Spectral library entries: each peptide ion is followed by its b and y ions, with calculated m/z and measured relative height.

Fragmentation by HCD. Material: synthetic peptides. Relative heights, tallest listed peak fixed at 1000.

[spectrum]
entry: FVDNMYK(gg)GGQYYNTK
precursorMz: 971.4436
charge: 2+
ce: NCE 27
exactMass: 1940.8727
930.432;1000 y8
1335.633;370 y10
1172.569;360 y9
848.375;190 y13(2+)
362.203;170 y3
525.267;170 y4
607.254;150 b5
873.410;140 y7
1012.456;140 b7
476.214;120 b4
688.330;120 y5
248.160;110 y2
247.144;90 b2
668.320;90 y10(2+)
1695.743;70 y13
733.840;60 y11(2+)
790.846;60 b12(2+)
897.909;60 y14(2+)
1466.673;60 y11
147.113;40 y1

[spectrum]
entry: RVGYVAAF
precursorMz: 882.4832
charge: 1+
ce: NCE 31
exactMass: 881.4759
717.404;1000 b7
646.367;360 b6
256.177;300 b2
575.330;290 b5
476.262;270 b4
237.123;130 y2
313.198;120 b3

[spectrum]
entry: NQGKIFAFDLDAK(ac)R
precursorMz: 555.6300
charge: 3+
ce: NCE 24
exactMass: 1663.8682
531.289;1000 y4
759.415;830 b7
711.891;800 y12(2+)
644.373;500 y5
511.259;330 b9(2+)
416.262;310 y3
1021.510;260 b9
906.483;250 b8
243.109;220 b2
453.745;180 b8(2+)
322.690;170 y5(2+)
380.211;110 b7(2+)
688.378;70 b6
977.505;70 y8
175.119;60 y1
345.224;60 y2
1124.573;50 y9
541.309;40 b5
567.801;40 b10(2+)
775.920;40 y13(2+)
266.148;30 y4(2+)
625.314;20 b11(2+)
344.692;10 b6(2+)
428.225;10 b4
489.256;10 y8(2+)
1237.658;10 y10

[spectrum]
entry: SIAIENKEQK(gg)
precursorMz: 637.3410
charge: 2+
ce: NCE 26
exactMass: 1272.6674
889.437;1000 y6
272.160;830 b3
537.283;820 y8(2+)
1073.559;760 y8
201.123;510 b2
1002.521;480 y7
760.395;470 y5
261.156;420 y1
1013.526;300 b9
501.764;240 y7(2+)
385.245;190 b4
628.330;180 b6
646.352;150 y4
885.468;110 b8
389.214;100 y2
514.287;70 b5
518.257;60 y3
445.222;50 y6(2+)
593.825;40 y9(2+)
756.425;30 b7

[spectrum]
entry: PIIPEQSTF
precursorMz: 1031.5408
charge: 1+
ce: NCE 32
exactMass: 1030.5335
708.320;1000 y6
211.144;440 b2
324.228;170 b3
821.404;170 y7
482.225;130 y4
267.134;60 y2
421.281;50 b4
678.382;50 b6
166.086;30 y1
550.324;30 b5
611.267;30 y5
765.414;30 b7
354.166;20 y3

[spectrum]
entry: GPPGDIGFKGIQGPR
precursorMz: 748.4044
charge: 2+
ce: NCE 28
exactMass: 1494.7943
1341.727;1000 y13
959.542;570 y9
155.081;440 b2
671.367;350 y13(2+)
719.894;340 y14(2+)
1072.626;310 y10
627.357;260 y6
1244.675;260 y12
424.183;220 b5
537.267;210 b6
536.817;150 y10(2+)
755.452;150 y7
902.521;90 y8
1187.653;90 y11
741.357;80 b8
175.119;70 y1
252.134;70 b3
329.193;70 y3
457.252;70 y4
309.156;60 b4
869.452;60 b9
1039.557;60 b11
594.288;50 b7
570.336;40 y5
594.330;40 y11(2+)
272.172;20 y2
1167.616;20 b12

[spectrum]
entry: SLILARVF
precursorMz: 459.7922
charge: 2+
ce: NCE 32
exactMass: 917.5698
605.377;1000 y5
718.461;830 y6
492.293;490 y4
201.123;370 b2
166.086;100 y1
314.207;90 b3
421.256;40 y3
654.430;30 b6
265.155;20 y2

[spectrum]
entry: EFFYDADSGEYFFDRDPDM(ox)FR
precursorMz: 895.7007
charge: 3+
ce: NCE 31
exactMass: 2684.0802
277.118;1000 b2
681.302;971 y5
1049.926;714 y17(2+)
899.380;643 y14(2+)
992.413;486 y16(2+)
1131.458;414 y18(2+)
469.223;371 y3
175.119;271 y1
956.894;257 y15(2+)
1204.992;214 y19(2+)
424.187;186 b3
476.719;171 y7(2+)
762.832;129 y11(2+)
855.865;114 y13(2+)
952.431;86 y7
322.187;71 y2
584.250;57 y4
607.767;43 y9(2+)
1032.395;43 b9

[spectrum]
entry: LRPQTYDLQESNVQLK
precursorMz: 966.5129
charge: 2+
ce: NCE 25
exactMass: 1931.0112
874.442;1000 b7
893.460;1000 b15(2+)
260.197;667 y2
270.192;667 b2
388.255;667 y3
772.889;667 b13(2+)
836.918;667 b14(2+)
1058.584;667 y9
1544.770;667 b13
1662.833;667 y14
688.399;333 y6
723.355;333 b12(2+)
1244.627;333 b10

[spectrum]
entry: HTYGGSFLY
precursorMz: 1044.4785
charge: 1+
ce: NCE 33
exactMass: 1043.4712
239.114;1000 b2
750.321;420 b7
863.405;400 b8
603.252;270 b6
516.220;190 b5
402.177;180 b3
459.199;130 b4
295.165;80 y2
806.372;80 y7
442.234;30 y3
643.309;30 y6